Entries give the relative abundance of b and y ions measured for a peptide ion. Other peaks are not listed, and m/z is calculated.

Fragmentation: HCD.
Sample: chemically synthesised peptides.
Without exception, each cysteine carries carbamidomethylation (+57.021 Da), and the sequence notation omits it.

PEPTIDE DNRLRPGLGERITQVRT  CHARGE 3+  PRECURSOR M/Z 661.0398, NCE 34
120.066	10 "y1"
386.178	10 "b3"
437.267	30 "y7 2+"
604.341	20 "y5"
615.352	40 "y11 2+"
655.363	1000 "b5"
663.878	50 "y12 2+"
717.425	20 "y6"

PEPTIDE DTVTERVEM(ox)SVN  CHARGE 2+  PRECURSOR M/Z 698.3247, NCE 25
133.061	938 "y1"
217.082	271 "b2"
232.129	188 "y2"
316.150	125 "b3"
319.161	104 "y3"
417.198	125 "b4"
465.730	104 "b8 2+"
466.197	125 "y4"
539.248	771 "b9 2+"
582.764	1000 "b10 2+"
590.287	21 "y10 2+"
595.239	42 "y5"
632.298	83 "b11 2+"
640.811	21 "y11 2+"
702.342	188 "b6"
801.410	375 "b7"
850.409	104 "y7"
930.453	542 "b8"
979.451	104 "y8"
1077.488	396 "b9"
1080.499	271 "y9"
1164.520	542 "b10"
1179.567	62 "y10"
1263.589	438 "b11"

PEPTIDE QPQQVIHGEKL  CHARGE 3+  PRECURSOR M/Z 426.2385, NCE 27
132.102	289 "y1"
226.119	44 "b2"
260.197	156 "y2"
292.164	533 "y5 2+"
348.706	355 "y6 2+"
354.177	122 "b3"
389.239	33 "y3"
398.240	489 "y7 2+"
446.261	489 "y4"
462.269	400 "y8 2+"
526.298	144 "y9 2+"
573.307	1000 "b10 2+"
574.825	144 "y10 2+"
583.320	811 "y5"
696.404	222 "y6"
795.472	78 "y7"

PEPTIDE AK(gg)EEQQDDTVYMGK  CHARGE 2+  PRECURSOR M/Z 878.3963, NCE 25
147.113	90 "y1"
204.134	690 "y2"
314.182	420 "b2"
335.175	580 "y3"
443.225	410 "b3"
498.238	950 "y4"
572.267	240 "b4"
597.307	170 "y5"
698.354	240 "y6"
700.326	230 "b5"
813.381	220 "y7"
828.385	130 "b6"
842.878	210 "y13 2+"
928.408	320 "y8"
943.412	140 "b7"
1056.467	460 "y9"
1058.438	150 "b8"
1159.486	130 "b9"
1184.525	370 "y10"
1258.555	700 "b10"
1313.568	680 "y11"
1421.618	290 "b11"
1442.610	1000 "y12"
1552.658	250 "b12"

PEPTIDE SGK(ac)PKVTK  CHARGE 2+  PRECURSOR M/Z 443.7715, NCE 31
145.061	80 "b2"
147.113	420 "y1"
248.160	180 "y2"
315.166	580 "b3"
347.229	160 "y3"
370.719	160 "b7 2+"
371.745	160 "y6 2+"
400.255	130 "y7 2+"
412.219	20 "b4"
475.324	90 "y4"
572.377	1000 "y5"
639.382	100 "b6"
740.430	150 "b7"
742.482	60 "y6"
799.504	30 "y7"

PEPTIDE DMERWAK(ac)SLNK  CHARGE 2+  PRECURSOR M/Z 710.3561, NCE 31
147.113	430 "y1"
247.075	90 "b2"
261.156	880 "y2"
374.240	220 "y3"
461.272	370 "y4"
480.224	260 "b7 2+"
522.801	160 "y8 2+"
523.740	210 "b8 2+"
532.218	230 "b4"
631.377	170 "y5"
652.843	830 "y10 2+"
702.414	40 "y6"
718.298	110 "b5"
789.335	490 "b6"
888.494	120 "y7"
959.440	780 "b7"
1046.472	800 "b8"
1159.556	1000 "b9"
1273.599	640 "b10"

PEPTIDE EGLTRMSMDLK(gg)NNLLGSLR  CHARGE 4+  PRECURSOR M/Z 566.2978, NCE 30
175.119	50 "y1"
187.071	20 "b2"
273.174	40 "y5 2+"
288.203	20 "y2"
375.235	40 "y3"
432.257	1000 "y4"
545.341	850 "y5"
557.304	20 "b5"
564.828	50 "y9 2+"
621.370	20 "y10 2+"
655.012	10 "y16 3+"
658.425	70 "y6"
678.883	20 "y11 2+"
688.345	20 "b6"
688.837	10 "b11 2+"
711.714	10 "y18 3+"
745.858	10 "b12 2+"
772.468	30 "y7"
787.920	40 "y13 2+"
802.880	20 "b13 2+"
859.422	20 "b14 2+"
886.510	60 "y8"
1021.444	30 "b9"
1134.528	50 "b10"

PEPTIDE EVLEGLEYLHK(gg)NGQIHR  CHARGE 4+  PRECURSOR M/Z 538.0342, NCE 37
175.119	1000 "y1"
229.118	170 "b2"
312.178	180 "y2"
425.262	150 "y3"
483.765	30 "y7 2+"
552.294	490 "y8 2+"
608.837	180 "y9 2+"
610.342	200 "y5"
690.368	300 "y10 2+"
713.372	70 "b11 2+"
724.385	290 "y6"
754.889	250 "y11 2+"
811.432	50 "y12 2+"
839.942	190 "y13 2+"
904.464	40 "y14 2+"
966.523	330 "y7"
1103.582	170 "y8"
1216.666	50 "y9"

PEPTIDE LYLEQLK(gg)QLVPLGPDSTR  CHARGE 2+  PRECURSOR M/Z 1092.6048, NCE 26
175.119	20 "y1"
277.155	10 "b2"
363.199	30 "y3"
575.278	30 "y5"
632.300	90 "y6"
647.340	30 "b5"
745.384	10 "y7"
760.424	50 "b6"
769.438	10 "y13 2+"
833.468	20 "y14 2+"
842.437	1000 "y8"
897.989	20 "y15 2+"
941.505	140 "y9"
954.531	40 "y16 2+"
955.025	20 "b16 2+"
1002.562	70 "b7"
1036.063	50 "y17 2+"
1054.589	70 "y10"
1130.620	50 "b8"
1182.648	80 "y11"
1243.704	90 "b9"
1342.773	490 "b10"
1424.786	60 "y12"
1537.870	20 "y13"
1552.910	30 "b12"
1609.931	20 "b13"

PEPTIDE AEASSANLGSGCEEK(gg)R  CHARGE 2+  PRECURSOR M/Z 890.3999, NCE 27
175.119	70 "y1"
201.087	110 "b2"
272.124	100 "b3"
359.156	40 "b4"
417.257	60 "y2"
446.188	30 "b5"
517.225	50 "b6"
546.299	40 "y3"
631.268	80 "b7"
632.291	40 "y10 2+"
667.810	30 "y11 2+"
675.342	40 "y4"
711.326	100 "y12 2+"
744.352	170 "b8"
754.842	110 "y13 2+"
790.360	140 "y14 2+"
801.374	20 "b9"
835.373	50 "y5"
854.881	30 "y15 2+"
888.406	20 "b10"
892.394	220 "y6"
979.426	230 "y7"
1036.448	1000 "y8"
1149.532	260 "y9"
1263.575	350 "y10"
1334.612	140 "y11"
1421.644	100 "y12"
1508.676	50 "y13"
1579.713	10 "y14"
1605.681	20 "b15"

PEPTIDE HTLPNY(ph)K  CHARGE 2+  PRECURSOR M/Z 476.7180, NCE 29
147.113	80 "y1"
239.114	500 "b2"
352.198	90 "b3"
390.142	150 "y2"
403.665	10 "b6 2+"
504.185	80 "y3"
563.294	70 "b5"
601.238	1000 "y4"
714.322	550 "y5"
806.323	60 "b6"
815.370	450 "y6"

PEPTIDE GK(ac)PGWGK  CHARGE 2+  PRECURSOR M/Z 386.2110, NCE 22
204.134	10 "y2"
228.134	360 "b2"
272.648	30 "y5 2+"
357.700	10 "y6 2+"
390.214	20 "y3"
447.235	20 "y4"
544.288	1000 "y5"

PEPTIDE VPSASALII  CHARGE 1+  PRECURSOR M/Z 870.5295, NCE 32
197.128	190 "b2"
245.186	70 "y2"
284.160	150 "b3"
355.198	260 "b4"
442.230	210 "b5"
513.267	980 "b6"
626.351	1000 "b7"
739.435	210 "b8"
771.461	30 "y8"